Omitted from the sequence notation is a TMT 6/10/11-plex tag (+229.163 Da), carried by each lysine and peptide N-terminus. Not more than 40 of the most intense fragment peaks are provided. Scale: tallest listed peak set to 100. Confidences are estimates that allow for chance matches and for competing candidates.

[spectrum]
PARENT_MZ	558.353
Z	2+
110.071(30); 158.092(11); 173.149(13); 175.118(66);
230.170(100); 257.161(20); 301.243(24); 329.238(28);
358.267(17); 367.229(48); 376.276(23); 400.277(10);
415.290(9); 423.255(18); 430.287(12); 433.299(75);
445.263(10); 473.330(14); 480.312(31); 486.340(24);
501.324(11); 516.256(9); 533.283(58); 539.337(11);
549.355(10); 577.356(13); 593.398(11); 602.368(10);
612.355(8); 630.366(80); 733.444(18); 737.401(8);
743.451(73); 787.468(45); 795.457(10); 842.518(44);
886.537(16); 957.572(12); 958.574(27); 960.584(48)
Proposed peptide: VATELVVR
Reliability: firm
Mods: only the fixed ones
Theoretical neutral mass: 1114.6913 Da
Matched intensity: 51%
Cleavages seen: 7 of 7
From protein: Ras-related protein Rab-43 (RAB43, A0A8C0TZ03)
Location: 299-306
Neutral mass: 1114.691 Da
Peak annotations: 158.09 y1-NH3; 175.12 y1; 230.17 whole tag; 257.16 y2-NH3; 301.24 a1; 329.24 b1; 400.28 b2; 473.33 a3; 486.34 y4; 501.32 b3; 602.37 a4; 612.36 b4-H2O; 630.37 b4; 743.45 b5; 787.47 y7; 842.52 b6

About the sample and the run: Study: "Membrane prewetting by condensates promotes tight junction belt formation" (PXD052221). Species of origin: Canis lupus familiaris. Time-resolved APEX2 proximity proteomics of ZO-1 in MDCK-II cells after a calcium switch, to follow how tight junction composition changes during belt assembly. Samples are compared with the calcium-depleted state (time zero) using TMT10plex labelling. The sample: strain: MDCK-II. Digest: trypsin. Run on Orbitrap Fusion Lumos.